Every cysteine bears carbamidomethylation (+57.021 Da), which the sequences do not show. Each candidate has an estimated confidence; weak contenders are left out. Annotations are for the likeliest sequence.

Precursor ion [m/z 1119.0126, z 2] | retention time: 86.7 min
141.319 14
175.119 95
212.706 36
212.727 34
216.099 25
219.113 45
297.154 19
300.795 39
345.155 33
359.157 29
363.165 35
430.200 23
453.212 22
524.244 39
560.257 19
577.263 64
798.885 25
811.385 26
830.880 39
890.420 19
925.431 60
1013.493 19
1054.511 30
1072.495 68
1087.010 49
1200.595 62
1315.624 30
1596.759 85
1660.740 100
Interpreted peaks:
- 175.119: y1 +R
- 453.212: y3 +YD
- 524.244: y4 +A
- 811.385: y7 +SSI
- 925.431: y8 +N
- 1072.495: y9 +F
- 1200.595: y10 +K
- 1315.624: y11 +D
- 1660.740: y14 +PTM[Oxidation]
- 830.880: y14++
- 219.113: b2 +FA
- 363.165: b4 +GS
- 577.263: b6 +VD
- 1054.511: y9-H2O
- 1596.759: y14-CH4SO
- 798.885: y14-CH4SO++
- 345.155: b4-H2O
- 1087.010: parent-CH4SO++
- 216.099: internal AGS
- 359.157: internal GSVD
Possible sequences: {"FAGSVDPTM[Oxidation]DKFNSSIAYDR": 0.99}
Mods: oxidation on M9
Theoretical neutral mass: 2236.0106 Da
Mass error: -0.0 ppm
Bond coverage: 11 of 19
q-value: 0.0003
Source protein: Argininosuccinate lyase (Asl, P20673)
Protein's organism: Rattus norvegicus
Measured neutral mass: 2236.011 Da
Order not fixed by the main ion series: F1-A2, G3-S4, V5-D6, P7-M9, S14-I16, Y18-D19

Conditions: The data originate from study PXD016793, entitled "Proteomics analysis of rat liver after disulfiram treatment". This sample is of Rattus norvegicus origin. Recorded for this sample: strain: Sprague-Dawley; material: liver; treatment: none (standard diet alone); dose: 0 mg/kg body weight; medium: standard diet; time: 12 weeks. The peptides result from digestion with trypsin. MS instrument: Q Exactive | fragmentation: HCD.